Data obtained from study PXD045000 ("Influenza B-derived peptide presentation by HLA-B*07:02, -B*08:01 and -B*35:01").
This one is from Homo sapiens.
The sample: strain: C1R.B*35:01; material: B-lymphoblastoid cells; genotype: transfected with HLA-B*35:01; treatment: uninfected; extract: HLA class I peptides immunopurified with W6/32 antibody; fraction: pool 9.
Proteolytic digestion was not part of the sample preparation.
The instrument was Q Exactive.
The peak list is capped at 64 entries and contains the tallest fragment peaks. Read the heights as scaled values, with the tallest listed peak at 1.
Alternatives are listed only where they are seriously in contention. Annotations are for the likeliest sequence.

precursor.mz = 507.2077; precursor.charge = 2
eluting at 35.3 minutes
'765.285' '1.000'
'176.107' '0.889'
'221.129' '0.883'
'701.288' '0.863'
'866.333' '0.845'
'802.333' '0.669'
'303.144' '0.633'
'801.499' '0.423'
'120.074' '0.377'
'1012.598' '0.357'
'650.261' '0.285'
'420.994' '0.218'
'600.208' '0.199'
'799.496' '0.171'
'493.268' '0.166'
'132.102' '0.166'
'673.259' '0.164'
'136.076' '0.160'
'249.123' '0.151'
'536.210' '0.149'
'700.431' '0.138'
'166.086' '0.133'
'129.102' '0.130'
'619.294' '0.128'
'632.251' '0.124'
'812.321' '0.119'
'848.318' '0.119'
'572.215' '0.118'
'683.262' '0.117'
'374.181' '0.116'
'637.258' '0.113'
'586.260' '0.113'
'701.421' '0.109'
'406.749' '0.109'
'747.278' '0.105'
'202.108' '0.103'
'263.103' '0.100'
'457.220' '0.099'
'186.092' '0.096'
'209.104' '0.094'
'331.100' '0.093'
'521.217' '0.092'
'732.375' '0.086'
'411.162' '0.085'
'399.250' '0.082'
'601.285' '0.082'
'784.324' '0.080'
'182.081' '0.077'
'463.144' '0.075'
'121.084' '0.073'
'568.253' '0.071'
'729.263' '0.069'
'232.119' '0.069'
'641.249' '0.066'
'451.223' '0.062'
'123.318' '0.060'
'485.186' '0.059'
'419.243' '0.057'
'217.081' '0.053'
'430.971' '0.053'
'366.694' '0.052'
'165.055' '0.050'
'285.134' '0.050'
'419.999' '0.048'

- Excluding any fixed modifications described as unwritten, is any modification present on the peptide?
  Yes, list oxidation on M5.

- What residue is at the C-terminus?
  Residue: phenylalanine (F).

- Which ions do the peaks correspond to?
  y1 (166.09) | a2 (221.13) | b2 (249.12) | y2-H2O (285.13) | y2 (303.14) | y3 (374.18) | y4-CH4SO (457.22) | y4 (521.22) | y5-CH4SO (586.26) | y5-H2O (632.25) | y5 (650.26) | y6-CH4SO (701.29) | y6-H2O (747.28) | y6 (765.29) | b7-CH4SO (784.32) | y7-CH4SO (802.33) | b7 (848.32) | y7 (866.33)

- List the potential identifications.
  FTDEM[Oxidation]AHF 99%

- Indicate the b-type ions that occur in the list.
  b2 and b7.

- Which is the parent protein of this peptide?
  Catalase (CAT, P04040), residues 57 to 64; number of other genes with the same peptide: 1.